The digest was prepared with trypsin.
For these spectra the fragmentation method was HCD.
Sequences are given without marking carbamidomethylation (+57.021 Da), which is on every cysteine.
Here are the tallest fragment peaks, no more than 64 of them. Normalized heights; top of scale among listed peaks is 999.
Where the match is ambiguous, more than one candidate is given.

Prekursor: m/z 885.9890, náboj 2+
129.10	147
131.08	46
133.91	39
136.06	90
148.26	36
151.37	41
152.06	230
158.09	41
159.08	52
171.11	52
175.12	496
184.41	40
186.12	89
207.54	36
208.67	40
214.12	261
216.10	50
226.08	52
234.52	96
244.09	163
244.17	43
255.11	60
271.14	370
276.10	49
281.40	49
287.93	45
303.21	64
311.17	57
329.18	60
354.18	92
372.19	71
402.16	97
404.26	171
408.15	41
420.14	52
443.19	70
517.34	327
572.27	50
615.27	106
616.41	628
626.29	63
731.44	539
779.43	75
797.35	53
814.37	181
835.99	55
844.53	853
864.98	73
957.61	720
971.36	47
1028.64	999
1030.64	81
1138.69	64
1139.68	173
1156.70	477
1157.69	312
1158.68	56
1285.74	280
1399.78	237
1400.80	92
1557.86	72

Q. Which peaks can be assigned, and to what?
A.
175.12: y1+ +R
303.21: y2+ +K
404.26: y3+ +T
517.34: y4+ +L
616.41: y5+ +V
731.44: y6+ +D
844.53: y7+ +I
957.61: y8+ +I
1028.64: y9+ +A
1156.70: y10+ +Q
1285.74: y11+ +E
1399.78: y12+ +N
1557.86: y14+ +GT
779.43: y14++
214.12: b2+ +(carb)-GI
271.14: b3+ +G
372.19: b4+ +T
615.27: b6+ +NE
814.37: b8+ +QA
158.09: y1-NH3+
1138.69: y10-H2O+
1139.68: y10-NH3+
354.18: b4-H2O+
186.12: a2+
131.08: int(GT-CO)
159.08: int(GT)
171.11: int(IG)
216.10: int(TN)
226.08: int(NE-H2O)
244.09: int(NE)
402.16: int(GTNE)
443.19: int(NEQA)

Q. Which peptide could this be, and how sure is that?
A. (carb)-GIGTNEQAIIDVLTKR
ID confidence: 99%